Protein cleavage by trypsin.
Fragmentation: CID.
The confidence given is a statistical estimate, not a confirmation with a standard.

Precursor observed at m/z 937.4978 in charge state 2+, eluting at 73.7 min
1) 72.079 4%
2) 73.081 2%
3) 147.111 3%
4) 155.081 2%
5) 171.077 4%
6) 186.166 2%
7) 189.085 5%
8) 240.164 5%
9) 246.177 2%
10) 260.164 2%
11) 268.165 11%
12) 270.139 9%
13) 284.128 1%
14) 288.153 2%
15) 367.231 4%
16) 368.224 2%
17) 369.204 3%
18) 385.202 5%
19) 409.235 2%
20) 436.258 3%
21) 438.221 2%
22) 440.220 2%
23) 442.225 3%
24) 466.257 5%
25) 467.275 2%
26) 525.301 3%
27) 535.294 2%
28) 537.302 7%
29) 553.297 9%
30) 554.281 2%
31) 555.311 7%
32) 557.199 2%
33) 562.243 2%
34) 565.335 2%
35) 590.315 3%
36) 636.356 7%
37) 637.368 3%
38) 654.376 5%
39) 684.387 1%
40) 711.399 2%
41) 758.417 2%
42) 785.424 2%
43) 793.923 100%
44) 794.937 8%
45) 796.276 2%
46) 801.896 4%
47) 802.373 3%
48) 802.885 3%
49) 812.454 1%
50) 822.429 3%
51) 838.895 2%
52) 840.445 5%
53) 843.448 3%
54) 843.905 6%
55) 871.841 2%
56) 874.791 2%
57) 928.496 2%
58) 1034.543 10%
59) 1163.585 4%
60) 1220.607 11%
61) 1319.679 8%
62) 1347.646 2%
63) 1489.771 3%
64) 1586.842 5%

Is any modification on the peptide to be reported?
No reportable modification.

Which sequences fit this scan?
TSVPGIVGEPAETAVGYVK, firm, 99%

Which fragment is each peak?
y1 147.111 | y2 246.177 | y3 409.235 | y4 466.257 | y5 565.335 | y6 636.356 | y10 1034.543 | y11 1163.585 | y12 1220.607 | y13 1319.679 | y15 1489.771 | y16 1586.842 | y16++ 793.923 | y17++ 843.448 | b2 189.085 | b3 288.153 | b4 385.202 | b5 442.225 | b6 555.311 | b7 654.376 | b8 711.399 | b9 840.445 | y16-NH3++ 785.424 | b2-H2O 171.077 | b3-H2O 270.139 | b6-H2O 537.302 | b9-H2O 822.429 | a3 260.164 | p-H2O++ 928.496 | internal PG 155.081 | internal PGI 268.165 | internal VPGI 367.231 | internal PGIVGE 553.297 | imm. V 72.079

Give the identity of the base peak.
m/z 793.923 = y16++; the last 16 residues (PGIVGEPAETAVGYVK), charge 2+.

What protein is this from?
Uncharacterized protein (HFX_2220, I3R6P9), residues 2083 to 2101; number of other genes with the same peptide: 1.

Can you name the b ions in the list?
b2, b3, b4, b5, b6, b7, b8 and b9.